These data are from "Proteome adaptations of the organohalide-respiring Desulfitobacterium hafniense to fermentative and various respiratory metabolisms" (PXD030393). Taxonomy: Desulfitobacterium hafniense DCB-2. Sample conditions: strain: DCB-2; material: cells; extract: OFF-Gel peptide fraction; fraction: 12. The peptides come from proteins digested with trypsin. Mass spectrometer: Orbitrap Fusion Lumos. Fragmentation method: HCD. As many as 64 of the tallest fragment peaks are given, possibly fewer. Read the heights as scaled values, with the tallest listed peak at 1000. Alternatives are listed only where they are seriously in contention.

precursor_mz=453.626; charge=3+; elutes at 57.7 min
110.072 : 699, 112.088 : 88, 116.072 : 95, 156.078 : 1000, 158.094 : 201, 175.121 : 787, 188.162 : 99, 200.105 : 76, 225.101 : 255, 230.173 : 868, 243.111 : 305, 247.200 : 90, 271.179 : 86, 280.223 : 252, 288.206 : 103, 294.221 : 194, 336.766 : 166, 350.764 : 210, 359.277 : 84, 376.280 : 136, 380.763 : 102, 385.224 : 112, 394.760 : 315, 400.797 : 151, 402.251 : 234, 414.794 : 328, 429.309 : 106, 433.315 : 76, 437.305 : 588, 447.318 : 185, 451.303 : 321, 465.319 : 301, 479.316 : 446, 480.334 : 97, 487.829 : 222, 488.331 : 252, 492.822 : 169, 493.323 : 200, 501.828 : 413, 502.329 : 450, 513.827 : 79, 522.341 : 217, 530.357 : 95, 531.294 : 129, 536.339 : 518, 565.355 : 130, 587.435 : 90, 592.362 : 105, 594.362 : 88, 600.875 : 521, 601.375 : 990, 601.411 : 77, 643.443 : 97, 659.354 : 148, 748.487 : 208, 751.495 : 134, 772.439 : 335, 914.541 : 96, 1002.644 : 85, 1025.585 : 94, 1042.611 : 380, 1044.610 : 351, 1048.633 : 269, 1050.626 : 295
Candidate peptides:
* (tmt)-K(tmt)LQENLR	99%
Mods: a TMT 6/10/11-plex tag on the N-terminus and a TMT 6/10/11-plex tag on K1
Formula: C54[13C]8H109N15[15N]2O16
Intensity explained: 30%
Precursor neutral mass: 1357.856 Da
Residues whose order the peaks leave open: none
Marked peaks:
110.072 : 699 [none], 112.088 : 88 [Imm-R-NH3], 116.072 : 95 [none], 156.078 : 1000 [none], 158.094 : 201 [y(1)-NH3], 175.121 : 787 [y(1)], 188.162 : 99 [none], 200.105 : 76 [none], 225.101 : 255 [none], 230.173 : 868 [whole tag], 243.111 : 305 [none], 247.200 : 90 [none], 271.179 : 86 [y(2)-NH3], 280.223 : 252 [none], 288.206 : 103 [y(2)], 294.221 : 194 [b(1)²⁺], 336.766 : 166 [none], 350.764 : 210 [b(2)²⁺], 359.277 : 84 [none], 376.280 : 136 [none], 380.763 : 102 [none], 385.224 : 112 [y(3)-NH3], 394.760 : 315 [none], 400.797 : 151 [none], 402.251 : 234 [y(3)], 414.794 : 328 [b(3)²⁺], 429.309 : 106 [none], 433.315 : 76 [none], 437.305 : 588 [none], 447.318 : 185 [none], 451.303 : 321 [none], 465.319 : 301 [none], 479.316 : 446 [b(4)²⁺], 480.334 : 97 [none], 487.829 : 222 [none], 488.331 : 252 [none], 492.822 : 169 [none], 493.323 : 200 [none], 501.828 : 413 [none], 502.329 : 450 [none], 513.827 : 79 [none], 522.341 : 217 [none], 530.357 : 95 [none], 531.294 : 129 [y(4)], 536.339 : 518 [b(5)²⁺], 565.355 : 130 [none], 587.435 : 90 [b(1)], 592.362 : 105 [none], 594.362 : 88 [none], 600.875 : 521 [none], 601.375 : 990 [none], 601.411 : 77 [none], 643.443 : 97 [none], 659.354 : 148 [y(5)], 748.487 : 208 [none], 751.495 : 134 [none], 772.439 : 335 [y(6)], 914.541 : 96 [none], 1002.644 : 85 [none], 1025.585 : 94 [none], 1042.611 : 380 [none], 1044.610 : 351 [none], 1048.633 : 269 [none], 1050.626 : 295 [none]